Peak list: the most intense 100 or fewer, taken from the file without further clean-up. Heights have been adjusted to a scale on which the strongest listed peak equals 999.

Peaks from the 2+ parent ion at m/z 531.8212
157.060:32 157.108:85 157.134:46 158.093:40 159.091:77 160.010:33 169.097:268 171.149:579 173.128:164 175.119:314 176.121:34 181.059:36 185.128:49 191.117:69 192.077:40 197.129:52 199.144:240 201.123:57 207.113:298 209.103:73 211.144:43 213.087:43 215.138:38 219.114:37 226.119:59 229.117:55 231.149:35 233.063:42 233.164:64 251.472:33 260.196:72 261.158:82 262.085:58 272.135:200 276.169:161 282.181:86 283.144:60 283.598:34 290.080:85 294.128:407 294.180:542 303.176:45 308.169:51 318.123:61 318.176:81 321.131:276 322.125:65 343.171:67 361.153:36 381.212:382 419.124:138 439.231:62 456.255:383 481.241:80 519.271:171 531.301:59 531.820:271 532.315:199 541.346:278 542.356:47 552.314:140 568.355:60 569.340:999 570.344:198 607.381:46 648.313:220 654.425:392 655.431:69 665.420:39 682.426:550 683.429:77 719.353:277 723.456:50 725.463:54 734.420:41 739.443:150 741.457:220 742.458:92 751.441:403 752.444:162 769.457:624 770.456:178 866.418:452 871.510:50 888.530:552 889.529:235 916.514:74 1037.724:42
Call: RDALLLSFK (99%)
Modified residues: none
Calculated mass: 1061.6233 Da
Bonds covered: 6 of 8
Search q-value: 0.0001
Source protein: Cleavage and polyadenylation specificity factor subunit 1 (Cpsf1, Q9EPU4)
Observed mass: 1061.628 Da
Residues the ladder does not order: R1-D2, F8-K9
Fragment annotation:
int. AL-CO: 157.134
int. LS-CO: 173.128
int. AL: 185.128
int. LS: 201.123
b2: 272.135
b5-H2O(2+): 276.169
y2: 294.180
b3: 343.171
y3: 381.212
b4-NH3: 439.231
b4: 456.255
prec(2+): 531.820
a5: 541.346
b5-NH3: 552.314
b5: 569.340
b5+i: 570.344
y5: 607.381
a6: 654.425
a6+i: 655.431
b6: 682.426
b6+i: 683.429
a7: 741.457
a7+i: 742.458
b7-H2O: 751.441
b7-H2O+i: 752.444
b7: 769.457
b7+i: 770.456
Apparently also in the isolation window: VVFAELAC(cam)R [z=2] - y1 175.119, b2 199.144, y4 519.271, y5 648.313, y6 719.353, y7 866.418

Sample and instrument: Derived from Mus musculus. Peptides were generated by digestion with trypsin. Mass spectrometer: Q Exactive. Fragmentation method: HCD.